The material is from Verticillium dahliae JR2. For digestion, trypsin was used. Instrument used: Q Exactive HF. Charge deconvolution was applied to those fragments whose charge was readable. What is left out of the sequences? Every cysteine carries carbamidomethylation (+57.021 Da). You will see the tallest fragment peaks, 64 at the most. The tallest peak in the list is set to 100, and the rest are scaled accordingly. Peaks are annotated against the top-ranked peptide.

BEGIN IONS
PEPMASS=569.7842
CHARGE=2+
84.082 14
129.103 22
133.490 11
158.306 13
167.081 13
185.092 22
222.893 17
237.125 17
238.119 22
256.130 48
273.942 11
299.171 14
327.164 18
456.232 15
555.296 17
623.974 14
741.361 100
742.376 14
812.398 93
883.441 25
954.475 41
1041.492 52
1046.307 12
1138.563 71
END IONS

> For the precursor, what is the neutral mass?
Taking the proton mass 1.00728 off the m/z and then multiplying by 2 gives 1137.554 Da.

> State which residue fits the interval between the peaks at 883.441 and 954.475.
A gap of 71.034 fits alanine (A), residue mass 71.037.

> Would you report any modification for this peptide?
No, none to report.

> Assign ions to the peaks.
b2-H2O (167.081), b2 (185.092), b3-H2O (238.119), b3 (256.130), a4 (299.171), b4 (327.164), y4 (456.232), y5 (555.296), y7 (741.361), y8 (812.398), y9 (883.441), y10 (954.475), y11 (1041.492), precursor (1138.563)

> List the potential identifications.
PSAAAGEVSHGR
Chance of being right: 99%
Alternative assignments: none found

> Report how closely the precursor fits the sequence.
The calculated value is m/z 569.7836, and the resulting error is +1.0 ppm.

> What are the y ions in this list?
y4, y5, y7, y8, y9, y10 and y11.

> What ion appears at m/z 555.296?
m/z 555.296 is labelled y5, which refers to the last 5 residues (VSHGR), charge 1+.